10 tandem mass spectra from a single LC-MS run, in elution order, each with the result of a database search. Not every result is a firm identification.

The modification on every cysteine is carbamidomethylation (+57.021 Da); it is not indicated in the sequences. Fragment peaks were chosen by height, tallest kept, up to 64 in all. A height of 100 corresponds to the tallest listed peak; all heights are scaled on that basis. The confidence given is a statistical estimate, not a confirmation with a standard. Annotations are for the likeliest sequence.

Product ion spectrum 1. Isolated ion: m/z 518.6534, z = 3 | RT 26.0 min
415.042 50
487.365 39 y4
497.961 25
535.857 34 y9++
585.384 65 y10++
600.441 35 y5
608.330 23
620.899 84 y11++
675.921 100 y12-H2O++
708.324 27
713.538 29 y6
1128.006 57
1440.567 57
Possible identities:
1) ANQAVNDKLLVLKK (0.90)
Chemical formula: C69H124N20O20

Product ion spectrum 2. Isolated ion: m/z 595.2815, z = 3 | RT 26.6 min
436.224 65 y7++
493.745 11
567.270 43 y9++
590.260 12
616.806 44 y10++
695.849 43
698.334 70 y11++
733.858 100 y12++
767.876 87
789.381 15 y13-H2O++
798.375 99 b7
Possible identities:
1) STEAYVFDHSNMARR (0.90)
Chemical formula: C75H114N24O25S

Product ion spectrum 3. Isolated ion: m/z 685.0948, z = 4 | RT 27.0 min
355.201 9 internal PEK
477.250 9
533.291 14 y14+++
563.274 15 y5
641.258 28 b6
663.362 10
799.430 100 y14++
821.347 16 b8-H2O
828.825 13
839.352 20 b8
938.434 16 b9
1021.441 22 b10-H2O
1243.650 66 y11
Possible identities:
1) (+42.01)-ASDSHTPTVTTPEKPLENKVSEEAK (0.90)
Chemical formula: C116H189N31O45

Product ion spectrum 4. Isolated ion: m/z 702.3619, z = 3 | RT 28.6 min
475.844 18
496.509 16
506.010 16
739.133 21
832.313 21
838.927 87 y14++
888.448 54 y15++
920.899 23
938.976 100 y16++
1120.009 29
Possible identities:
1) EVTVDTEREADITEKIEK (0.60)
2) something else (0.40)

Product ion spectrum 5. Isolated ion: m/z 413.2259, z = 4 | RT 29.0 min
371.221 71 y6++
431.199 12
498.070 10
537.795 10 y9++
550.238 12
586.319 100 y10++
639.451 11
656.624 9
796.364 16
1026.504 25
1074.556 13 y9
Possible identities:
1) LLDHPAFDLRNPNK (0.60)
2) something else (0.40)

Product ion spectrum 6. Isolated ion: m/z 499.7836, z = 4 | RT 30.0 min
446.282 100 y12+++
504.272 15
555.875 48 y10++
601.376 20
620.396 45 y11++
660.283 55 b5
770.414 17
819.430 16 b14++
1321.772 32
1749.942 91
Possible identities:
1) M(+15.99)FHLDPESKRPALVLVK (0.90)
Chemical formula: C91H150N24O24S

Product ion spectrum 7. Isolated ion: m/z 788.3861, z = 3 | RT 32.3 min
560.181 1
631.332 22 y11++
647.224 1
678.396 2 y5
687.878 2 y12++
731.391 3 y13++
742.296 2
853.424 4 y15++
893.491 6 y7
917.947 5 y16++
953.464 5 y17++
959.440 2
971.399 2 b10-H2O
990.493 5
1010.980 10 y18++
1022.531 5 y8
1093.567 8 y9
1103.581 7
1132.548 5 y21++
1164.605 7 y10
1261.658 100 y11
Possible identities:
1) VGSVDAEEDSIPAAESQFEVRK (0.99)
Chemical formula: C100H159N27O39

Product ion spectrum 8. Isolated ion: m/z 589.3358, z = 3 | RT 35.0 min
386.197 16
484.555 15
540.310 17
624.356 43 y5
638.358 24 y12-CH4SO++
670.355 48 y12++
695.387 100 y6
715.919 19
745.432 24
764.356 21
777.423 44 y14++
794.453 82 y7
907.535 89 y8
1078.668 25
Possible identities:
1) VITLDM(+15.99)GLLVAGTKYR (0.90)
Chemical formula: C79H136N20O23S

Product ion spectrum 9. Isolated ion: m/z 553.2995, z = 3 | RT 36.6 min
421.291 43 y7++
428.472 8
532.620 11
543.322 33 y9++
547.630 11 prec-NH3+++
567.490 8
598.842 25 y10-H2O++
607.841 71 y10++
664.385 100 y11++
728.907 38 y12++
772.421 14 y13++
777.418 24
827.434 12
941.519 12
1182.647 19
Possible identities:
1) NSELEEDLRIALQK (0.90)
Chemical formula: C70H120N20O26

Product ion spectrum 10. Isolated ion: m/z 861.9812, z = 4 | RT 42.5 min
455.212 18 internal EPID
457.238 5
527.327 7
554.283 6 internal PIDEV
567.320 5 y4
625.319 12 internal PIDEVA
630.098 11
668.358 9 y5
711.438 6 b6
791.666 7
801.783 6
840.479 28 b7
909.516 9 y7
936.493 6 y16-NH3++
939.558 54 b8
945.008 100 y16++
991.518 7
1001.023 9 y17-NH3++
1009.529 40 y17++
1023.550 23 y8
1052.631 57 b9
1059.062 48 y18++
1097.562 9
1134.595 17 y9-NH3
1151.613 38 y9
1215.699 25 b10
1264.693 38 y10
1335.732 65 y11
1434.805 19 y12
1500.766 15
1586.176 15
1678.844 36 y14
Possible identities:
1) LIQKDIEVLYLVEPIDEVAIQNLQTYKEK (0.99)
Chemical formula: C158H258N36O49

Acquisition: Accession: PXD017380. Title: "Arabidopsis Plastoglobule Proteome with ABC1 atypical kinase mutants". This sample is of Arabidopsis thaliana origin. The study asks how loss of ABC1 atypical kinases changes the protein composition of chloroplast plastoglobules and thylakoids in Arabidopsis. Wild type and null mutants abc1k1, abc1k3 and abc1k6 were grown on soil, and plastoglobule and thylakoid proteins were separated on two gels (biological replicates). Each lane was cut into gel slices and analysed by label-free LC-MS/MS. Sample conditions: strain: Col-0; time: 2.5 weeks growth; medium: soil, 16 hour photoperiod. The peptides come from proteins digested with trypsin. Data were collected on Q Exactive.